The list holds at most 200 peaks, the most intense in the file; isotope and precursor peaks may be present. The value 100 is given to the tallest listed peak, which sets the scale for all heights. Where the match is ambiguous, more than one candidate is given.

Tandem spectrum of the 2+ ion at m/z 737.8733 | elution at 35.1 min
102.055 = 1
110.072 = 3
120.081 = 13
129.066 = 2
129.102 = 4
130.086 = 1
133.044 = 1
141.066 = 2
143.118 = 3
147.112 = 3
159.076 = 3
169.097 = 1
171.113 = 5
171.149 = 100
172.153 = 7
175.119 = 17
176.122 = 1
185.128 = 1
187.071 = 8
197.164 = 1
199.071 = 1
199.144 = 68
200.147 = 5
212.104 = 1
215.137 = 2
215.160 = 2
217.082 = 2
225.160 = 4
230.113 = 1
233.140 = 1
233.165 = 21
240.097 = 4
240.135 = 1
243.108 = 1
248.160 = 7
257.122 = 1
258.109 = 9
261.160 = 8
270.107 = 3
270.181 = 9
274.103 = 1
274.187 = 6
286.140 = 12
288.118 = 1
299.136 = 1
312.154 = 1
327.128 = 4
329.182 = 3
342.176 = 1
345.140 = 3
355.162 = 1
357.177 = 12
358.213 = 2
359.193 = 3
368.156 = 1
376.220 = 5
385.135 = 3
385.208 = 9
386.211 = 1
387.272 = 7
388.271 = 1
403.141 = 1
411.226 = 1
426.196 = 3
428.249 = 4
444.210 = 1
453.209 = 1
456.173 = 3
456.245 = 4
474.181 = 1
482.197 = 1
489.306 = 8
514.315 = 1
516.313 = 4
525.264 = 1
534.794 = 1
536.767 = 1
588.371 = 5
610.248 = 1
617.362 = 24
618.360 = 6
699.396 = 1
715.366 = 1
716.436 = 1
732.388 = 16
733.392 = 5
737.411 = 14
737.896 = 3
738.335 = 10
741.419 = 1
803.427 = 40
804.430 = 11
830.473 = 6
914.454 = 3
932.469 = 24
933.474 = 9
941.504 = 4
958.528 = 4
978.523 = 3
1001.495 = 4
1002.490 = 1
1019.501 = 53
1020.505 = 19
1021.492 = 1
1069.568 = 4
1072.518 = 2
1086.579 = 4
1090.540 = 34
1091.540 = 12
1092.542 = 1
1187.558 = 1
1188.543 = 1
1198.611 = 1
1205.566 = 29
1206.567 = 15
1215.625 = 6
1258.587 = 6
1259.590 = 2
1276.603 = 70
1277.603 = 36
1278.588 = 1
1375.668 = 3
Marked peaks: 175.12 (y1 +R); 274.19 (y2 +V); 387.27 (y3 +L); 516.31 (y4 +E); 617.36 (y5 +T); 732.39 (y6 +D); 803.43 (y7 +A); 932.47 (y8 +E); 1019.50 (y9 +S); 1090.54 (y10 +A); 1205.57 (y11 +D); 1276.60 (y12 +A); 1375.67 (y13 +V); 199.14 (b2 +VV); 270.18 (b3 +A); 385.21 (b4 +D); 456.25 (b5 +A); 715.37 (y6-NH3); 914.45 (y8-H2O); 1001.50 (y9-H2O); 1072.52 (y10-H2O); 536.77 (y10-H2O^2+); 1187.56 (y11-H2O); 1188.54 (y11-NH3); 1258.59 (y12-H2O); 525.26 (b6-H2O); 171.15 (a2); 428.25 (a5); 141.07 (int(AS-H2O)); 143.12 (int(VA-CO)); 159.08 (int(AS)); 171.11 (int(VA)); 187.07 (int(AD)); 199.07 (int(SE-H2O)); 217.08 (int(SE)); 258.11 (int(ADA)); 270.11 (int(ASE-H2O)); 274.10 (int(DAS)); 286.14 (int(VAD)); 288.12 (int(ASE)); 345.14 (int(ADAS)); 357.18 (int(VADA)); 102.06 (Imm-E); 172.15 (a2 isotope); 176.12 (y1 isotope); 200.15 (b2 isotope); 386.21 (b4 isotope); 618.36 (y5 isotope); 733.39 (y6 isotope); 804.43 (y7 isotope); 933.47 (y8 isotope); 1002.49 (y9-H2O isotope); 1020.51 (y9 isotope); 1091.54 (y10 isotope); 1092.54 (y10 2nd isotope); 1206.57 (y11 isotope); 1259.59 (y12-H2O isotope); 1277.60 (y12 isotope)
Peptide call: VVADASEADTELVR - 99%
Mods: none
Elemental formula: C61H103N17O25
Calculated mass: 1473.7311 Da
Precursor mass error: +0.6 ppm
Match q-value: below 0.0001
Taxon: Frankia alni
Residues the ladder does not order: none
Looks chimeric with: FLEQQNQVLQTK, charge 2, m/z 738.40; its peaks: 147.11 (y1); 248.16 (y2); 261.16 (b2); 376.22 (y3); 489.31 (y4); 588.37 (y5); 830.47 (y7); 958.53 (y8)

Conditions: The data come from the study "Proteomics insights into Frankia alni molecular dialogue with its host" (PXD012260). The sample was sourced from Frankia alni ACN14a. Experimental condition: strain: ACN14a. Cleavage enzyme: trypsin. The instrument used was Q Exactive.